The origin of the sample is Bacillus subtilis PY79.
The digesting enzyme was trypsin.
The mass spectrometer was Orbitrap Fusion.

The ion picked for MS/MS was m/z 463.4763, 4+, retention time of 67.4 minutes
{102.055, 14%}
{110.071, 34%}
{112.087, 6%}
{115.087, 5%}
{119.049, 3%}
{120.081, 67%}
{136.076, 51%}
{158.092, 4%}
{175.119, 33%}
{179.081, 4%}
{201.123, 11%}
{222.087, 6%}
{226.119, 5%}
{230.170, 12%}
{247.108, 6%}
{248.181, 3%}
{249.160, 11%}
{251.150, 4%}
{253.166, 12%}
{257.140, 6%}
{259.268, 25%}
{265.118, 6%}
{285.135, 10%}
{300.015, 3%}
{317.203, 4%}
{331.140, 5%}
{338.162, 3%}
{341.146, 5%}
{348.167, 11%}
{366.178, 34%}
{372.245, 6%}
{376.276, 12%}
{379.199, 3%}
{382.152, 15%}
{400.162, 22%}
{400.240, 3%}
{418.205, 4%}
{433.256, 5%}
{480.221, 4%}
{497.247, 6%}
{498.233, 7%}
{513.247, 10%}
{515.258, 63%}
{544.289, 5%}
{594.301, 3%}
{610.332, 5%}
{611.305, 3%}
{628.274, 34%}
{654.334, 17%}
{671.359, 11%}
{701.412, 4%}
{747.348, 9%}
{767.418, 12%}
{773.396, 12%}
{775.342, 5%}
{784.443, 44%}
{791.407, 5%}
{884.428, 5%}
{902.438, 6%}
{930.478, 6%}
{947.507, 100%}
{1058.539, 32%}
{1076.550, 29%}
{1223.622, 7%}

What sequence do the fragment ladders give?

Precursor: m/z 463.4763; charge: 4+; neutral mass: 1849.876 Da.

The y series is read from the C-terminus and starts from water plus a proton (19.018):
y1 175.119: +156.101 = R
y3 418.205: +243.086 = perhaps D + Q, or E + N, or G + W (order unknown)
y4 515.258: +97.053 = P
y5 671.359: +156.101 = R
y6 784.443: +113.084 = L/I
y7 947.507: +163.064 = Y
y8 1076.550: +129.043 = E
y9 1223.622: +147.072 = F
MH+ - last y ion: 627.26 = an open gap

b ions, from the N-terminus, starting at a proton (1.007):
b ion 366.178: +365.171 = an open gap
b ion 513.247: +147.069 = F
b ion 628.274: +115.027 = D
b ion 775.342: +147.068 = F

Sequence with mass gaps: [365.171]FDFEYLRP[243.086]R. L = Leu or Ile.

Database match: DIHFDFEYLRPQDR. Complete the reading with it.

DIH weighs 365.170, for the gap of 365.171.
QD weighs 243.086, for the gap of 243.086.
Total: 1849.875 Da calculated, 1849.876 Da from the precursor.

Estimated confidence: 99%
Peaks accounted for: 175.12 y1 | 418.21 y3 | 515.26 y4 | 671.36 y5 | 784.44 y6 | 947.51 y7 | 1076.55 y8 | 1223.62 y9 | 366.18 b3 | 513.25 b4 | 628.27 b5 | 775.34 b6 | 158.09 y1-17 | 497.25 y4-18 | 498.23 y4-17 | 654.33 y5-17 | 767.42 y6-17 | 930.48 y7-17 | 1058.54 y8-18 | 348.17 b3-18 | 201.12 a2 | 747.35 a6 | 226.12 int. PQ | 251.15 int. IH | 257.14 int. HF-28 | 285.14 int. HF | 341.15 int. PQD | 400.16 int. HFD | 433.26 int. YLR | 102.06 immonium E | 110.07 immonium H | 112.09 immonium R-17 | 120.08 immonium F | 136.08 immonium Y